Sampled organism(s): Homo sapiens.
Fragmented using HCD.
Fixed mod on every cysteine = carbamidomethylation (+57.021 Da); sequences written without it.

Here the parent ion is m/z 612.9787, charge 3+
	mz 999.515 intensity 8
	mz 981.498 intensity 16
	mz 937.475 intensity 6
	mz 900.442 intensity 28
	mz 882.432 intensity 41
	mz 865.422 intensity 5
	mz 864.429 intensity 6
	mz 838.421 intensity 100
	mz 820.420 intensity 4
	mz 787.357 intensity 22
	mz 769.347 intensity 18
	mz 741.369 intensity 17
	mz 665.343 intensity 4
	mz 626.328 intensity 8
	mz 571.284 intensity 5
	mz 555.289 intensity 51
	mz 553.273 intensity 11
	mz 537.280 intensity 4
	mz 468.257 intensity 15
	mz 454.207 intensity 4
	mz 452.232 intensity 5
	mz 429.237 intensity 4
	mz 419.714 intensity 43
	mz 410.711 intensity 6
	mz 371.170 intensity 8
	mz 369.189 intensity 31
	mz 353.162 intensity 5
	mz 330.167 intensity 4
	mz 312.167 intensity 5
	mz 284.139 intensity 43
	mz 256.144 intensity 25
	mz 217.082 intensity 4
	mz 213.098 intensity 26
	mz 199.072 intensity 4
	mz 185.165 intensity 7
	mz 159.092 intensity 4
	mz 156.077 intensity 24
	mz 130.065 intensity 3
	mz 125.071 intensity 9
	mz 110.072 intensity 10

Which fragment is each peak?
ion	m/z
y1	156.077
y2	213.098
y3	312.167
y4	369.189
y5	468.257
y6	555.289
y7	741.369
y8	838.421
y8++	419.714
b8	571.284
b10	787.357
b11	900.442
b12	999.515
y6-H2O	537.280
y8-H2O++	410.711
b7-H2O	454.207
b8-H2O	553.273
b10-H2O	769.347
b11-H2O	882.432
b12-H2O	981.498
internal SE-H2O	199.072
internal SE	217.082
internal PW-CO	256.144
internal PW	284.139
internal SEL	330.167
internal PWS-H2O	353.162
internal PWS	371.170
internal VSEL	429.237
internal PWSVGV	626.328
imm. H	110.072
imm. W	159.092

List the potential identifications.
1) AGGTGGAVSELVPWSVGVGH: almost certain